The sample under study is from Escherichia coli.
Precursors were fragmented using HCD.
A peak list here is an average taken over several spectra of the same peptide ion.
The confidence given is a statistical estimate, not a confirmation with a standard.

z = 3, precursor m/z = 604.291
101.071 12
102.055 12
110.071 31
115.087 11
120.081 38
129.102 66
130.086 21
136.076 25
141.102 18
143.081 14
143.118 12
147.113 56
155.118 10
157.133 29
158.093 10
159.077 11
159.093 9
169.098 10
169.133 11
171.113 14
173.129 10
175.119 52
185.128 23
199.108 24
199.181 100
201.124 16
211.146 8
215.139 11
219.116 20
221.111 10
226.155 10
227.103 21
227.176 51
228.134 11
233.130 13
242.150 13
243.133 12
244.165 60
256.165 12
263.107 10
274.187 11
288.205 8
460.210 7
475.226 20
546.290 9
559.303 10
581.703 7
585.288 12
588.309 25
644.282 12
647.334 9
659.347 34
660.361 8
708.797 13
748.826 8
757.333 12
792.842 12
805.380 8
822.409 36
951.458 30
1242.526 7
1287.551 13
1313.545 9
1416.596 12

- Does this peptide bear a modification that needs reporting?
  Yes, the following: a sodium ion in place of a proton on D8.

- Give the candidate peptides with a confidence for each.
  IIAPEGSDNAFQTSNPK and a sodium ion in place of a proton (+21.982 Da), position not fixed by the fragments (0.99)

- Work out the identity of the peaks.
  immonium Q 101.071, immonium E 102.055, immonium F 120.081, y1-H2O+ 129.102, y1-NH3+ 130.086, y1+ 147.113, a2+ 199.181, y2-H2O+ 226.155, b2+ 227.176, y2+ 244.165, y5+ 546.290, y12++ 644.282, y13++ 708.797, y14-NH3++ 748.826, y14++ 757.333, y15++ 792.842, b8+ 805.380, y12+ 1287.551, y13+ 1416.596

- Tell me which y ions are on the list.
  y1, y2, y5, y12, y13, y14 and y15.

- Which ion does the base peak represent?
  Peak at m/z 199.181, assigned a2+: the first 2 residues (II), charge 1+, minus CO.

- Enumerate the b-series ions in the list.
  b2 and b8.

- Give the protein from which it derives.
  Glutamate synthase [NADPH] small chain (gltD, P09832), residues 422 to 438.